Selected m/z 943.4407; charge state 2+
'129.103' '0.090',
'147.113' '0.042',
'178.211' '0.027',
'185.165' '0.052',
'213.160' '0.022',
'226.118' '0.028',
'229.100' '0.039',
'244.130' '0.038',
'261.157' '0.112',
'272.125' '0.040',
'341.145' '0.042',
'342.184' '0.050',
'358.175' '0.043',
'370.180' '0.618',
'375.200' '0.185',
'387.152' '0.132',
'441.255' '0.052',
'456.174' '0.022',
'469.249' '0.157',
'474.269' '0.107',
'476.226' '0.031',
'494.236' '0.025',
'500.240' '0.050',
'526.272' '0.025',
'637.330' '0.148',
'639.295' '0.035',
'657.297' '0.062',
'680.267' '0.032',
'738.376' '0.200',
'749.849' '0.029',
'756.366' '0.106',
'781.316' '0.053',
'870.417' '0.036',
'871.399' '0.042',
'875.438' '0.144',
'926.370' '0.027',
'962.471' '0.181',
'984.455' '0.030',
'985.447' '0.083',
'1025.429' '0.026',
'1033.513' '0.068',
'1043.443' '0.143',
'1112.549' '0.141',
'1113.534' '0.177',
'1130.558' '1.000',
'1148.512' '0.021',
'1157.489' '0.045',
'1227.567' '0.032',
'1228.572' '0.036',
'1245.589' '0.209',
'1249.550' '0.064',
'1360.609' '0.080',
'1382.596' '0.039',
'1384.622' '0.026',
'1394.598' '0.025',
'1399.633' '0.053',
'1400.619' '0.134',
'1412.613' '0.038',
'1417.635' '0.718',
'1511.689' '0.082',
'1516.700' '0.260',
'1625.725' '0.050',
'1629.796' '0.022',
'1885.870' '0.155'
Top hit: C(pyrocam)ILVGDDPASHTYVNNK, probability 75%
Peak assignments:
129.10 → y1-H2O
147.11 → y1
185.17 → int(LV-CO)
213.16 → int(LV)
229.10 → a2
244.13 → y2-NH3
261.16 → y2
272.13 → int(VGD)
342.18 → a3
358.18 → y3-NH3
370.18 → b3
375.20 → y3
387.15 → int(VGDD)
441.26 → a4
469.25 → b4
474.27 → y4
494.24 → int(PASHT)
526.27 → b5
637.33 → y5
657.30 → int(PASHTY)
738.38 → y6
749.85 → y14-H2O^2+
875.44 → y7
962.47 → y8
1033.51 → y9
1112.55 → y10-H2O
1113.53 → y10-NH3
1130.56 → y10
1148.51 → b11
1227.57 → y11-H2O
1228.57 → y11-NH3
1245.59 → y11
1249.55 → b12
1360.61 → y12
1384.62 → a13
1394.60 → b13-H2O
1399.63 → y13-H2O
1400.62 → y13-NH3
1412.61 → b13
1417.64 → y13
1511.69 → b14
1516.70 → y14
1625.73 → b15
1629.80 → y15
1885.87 → prec

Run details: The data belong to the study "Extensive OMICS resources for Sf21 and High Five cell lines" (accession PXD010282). The study covers Spodoptera frugiperda and Trichoplusia ni. Sample details: strain: High Five; material: cells; extract: tryptic peptides, high pH reversed-phase prefractionated; method: MaxQuant Andromeda peak list, HCD FTMS. The protease used was trypsin. These are deconvoluted peaks, so an ion of higher charge, the precursor included, can appear at its 1+ m/z.